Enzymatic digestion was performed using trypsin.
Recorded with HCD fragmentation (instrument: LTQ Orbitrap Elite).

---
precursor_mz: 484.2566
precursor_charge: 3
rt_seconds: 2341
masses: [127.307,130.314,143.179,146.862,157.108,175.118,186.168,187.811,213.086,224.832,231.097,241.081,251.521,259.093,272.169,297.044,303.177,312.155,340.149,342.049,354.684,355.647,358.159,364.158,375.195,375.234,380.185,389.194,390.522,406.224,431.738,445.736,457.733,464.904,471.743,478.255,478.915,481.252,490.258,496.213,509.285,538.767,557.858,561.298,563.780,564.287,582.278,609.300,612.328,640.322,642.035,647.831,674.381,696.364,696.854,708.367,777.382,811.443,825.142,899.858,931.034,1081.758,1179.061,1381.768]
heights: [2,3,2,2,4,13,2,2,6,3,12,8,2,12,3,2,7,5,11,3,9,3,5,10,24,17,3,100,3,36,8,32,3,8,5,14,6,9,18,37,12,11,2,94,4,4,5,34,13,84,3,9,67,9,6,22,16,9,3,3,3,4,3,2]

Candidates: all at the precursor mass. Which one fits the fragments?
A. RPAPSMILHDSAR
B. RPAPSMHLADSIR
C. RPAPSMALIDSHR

Choice B, RPAPSMHLADSIR. Matches (b and y ions) = 8 for A, 18 for B and 8 for C.

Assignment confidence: very high
What each peak is: y(1)-H2O at 157.11, y(1) at 175.12, b(6)-NH3++ at 312.16, y(3) at 375.23, b(7)-H2O++ at 380.19, b(7)++ at 389.19, y(7)++ at 406.22, b(8)++ at 445.74, y(8)++ at 471.74, p-H2O+++ at 478.26, b(9)++ at 481.25, y(4) at 490.26, b(5) at 509.29, b(10)++ at 538.77, y(5) at 561.30, y(10)++ at 563.78, y(10)++ isotope at 564.29, b(11)++ at 582.28, a(6) at 612.33, b(6) at 640.32, y(12)++ at 647.83, y(6) at 674.38, b(7) at 777.38, y(7) at 811.44